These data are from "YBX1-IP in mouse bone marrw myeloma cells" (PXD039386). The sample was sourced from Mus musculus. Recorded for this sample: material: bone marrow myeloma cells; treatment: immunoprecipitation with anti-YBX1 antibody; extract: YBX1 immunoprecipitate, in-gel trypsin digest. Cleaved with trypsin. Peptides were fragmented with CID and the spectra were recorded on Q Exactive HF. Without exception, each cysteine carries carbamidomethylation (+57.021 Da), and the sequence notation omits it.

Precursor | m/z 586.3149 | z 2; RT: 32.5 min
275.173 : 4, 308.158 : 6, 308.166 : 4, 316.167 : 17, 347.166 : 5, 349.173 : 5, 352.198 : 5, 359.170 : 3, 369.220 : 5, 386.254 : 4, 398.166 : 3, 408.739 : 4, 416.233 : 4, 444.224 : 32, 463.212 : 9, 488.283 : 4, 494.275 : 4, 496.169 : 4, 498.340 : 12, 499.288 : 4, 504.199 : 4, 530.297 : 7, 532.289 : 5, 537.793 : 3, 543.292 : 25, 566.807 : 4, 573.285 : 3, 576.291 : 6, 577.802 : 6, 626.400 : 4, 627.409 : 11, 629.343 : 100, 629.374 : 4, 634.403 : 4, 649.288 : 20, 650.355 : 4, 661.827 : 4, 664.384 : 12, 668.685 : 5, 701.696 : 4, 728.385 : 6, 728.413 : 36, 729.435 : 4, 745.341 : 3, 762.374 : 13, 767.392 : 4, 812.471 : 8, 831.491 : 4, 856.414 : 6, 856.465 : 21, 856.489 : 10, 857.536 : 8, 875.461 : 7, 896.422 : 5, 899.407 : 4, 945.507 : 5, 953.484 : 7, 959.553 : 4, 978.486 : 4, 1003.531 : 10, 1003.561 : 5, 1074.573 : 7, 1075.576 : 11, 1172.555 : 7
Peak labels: {"y3": 369.220, "y4": 532.289, "y5": 629.343, "y6": 728.413, "y7": 856.465, "y8": 1003.531, "y9": 1074.573, "y9++": 537.793, "b3": 316.167, "b4": 444.224, "b5": 543.292, "y3-NH3": 352.198, "a4": 416.233, "p-NH3++": 577.802}
Shortlist:
1. PAFQVPYPPR [99%]
Chemical formula: C57H82N14O13
Calculated mass: 1170.6186 Da
Precursor error: -2.8 ppm
Intensity explained: 48%
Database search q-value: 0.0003
Protein match: Endoplasmic reticulum protein SC65 (P3h4, Q8K2B0)
Protein's organism: Mus musculus
Precursor neutral mass: 1170.615 Da